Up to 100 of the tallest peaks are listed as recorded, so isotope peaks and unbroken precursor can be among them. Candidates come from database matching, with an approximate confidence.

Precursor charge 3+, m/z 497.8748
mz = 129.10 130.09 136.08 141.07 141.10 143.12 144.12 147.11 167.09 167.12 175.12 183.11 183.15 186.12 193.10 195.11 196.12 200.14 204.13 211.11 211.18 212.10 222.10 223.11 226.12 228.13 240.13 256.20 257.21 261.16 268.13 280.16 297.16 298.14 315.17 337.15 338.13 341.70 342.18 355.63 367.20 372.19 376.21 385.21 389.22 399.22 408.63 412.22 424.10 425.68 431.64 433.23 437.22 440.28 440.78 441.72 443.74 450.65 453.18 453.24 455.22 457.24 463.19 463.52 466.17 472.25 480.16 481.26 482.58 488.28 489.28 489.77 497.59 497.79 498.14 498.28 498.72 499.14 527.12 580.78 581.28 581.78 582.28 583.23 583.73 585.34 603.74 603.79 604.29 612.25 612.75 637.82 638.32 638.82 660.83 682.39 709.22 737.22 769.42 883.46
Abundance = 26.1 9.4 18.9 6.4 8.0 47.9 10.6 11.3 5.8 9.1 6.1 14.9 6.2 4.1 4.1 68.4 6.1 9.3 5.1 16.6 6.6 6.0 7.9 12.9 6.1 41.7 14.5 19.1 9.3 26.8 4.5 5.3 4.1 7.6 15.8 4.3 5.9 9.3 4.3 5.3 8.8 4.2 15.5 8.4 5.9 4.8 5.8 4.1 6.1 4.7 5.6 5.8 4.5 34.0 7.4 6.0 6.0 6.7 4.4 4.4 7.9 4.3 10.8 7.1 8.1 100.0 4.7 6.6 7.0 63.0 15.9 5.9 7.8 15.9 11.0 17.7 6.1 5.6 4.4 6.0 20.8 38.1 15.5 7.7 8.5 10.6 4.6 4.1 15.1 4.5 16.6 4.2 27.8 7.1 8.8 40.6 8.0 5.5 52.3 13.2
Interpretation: unassigned

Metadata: Sample organism: Plasmodium berghei anka. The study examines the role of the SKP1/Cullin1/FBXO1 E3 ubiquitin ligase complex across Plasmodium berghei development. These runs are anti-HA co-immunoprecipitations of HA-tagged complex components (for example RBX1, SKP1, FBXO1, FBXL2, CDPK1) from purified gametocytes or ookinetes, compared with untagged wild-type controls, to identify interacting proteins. Sample conditions: strain: ANKA; extract: anti-HA co-immunoprecipitation. Fragment tolerance: 0.5 m/z.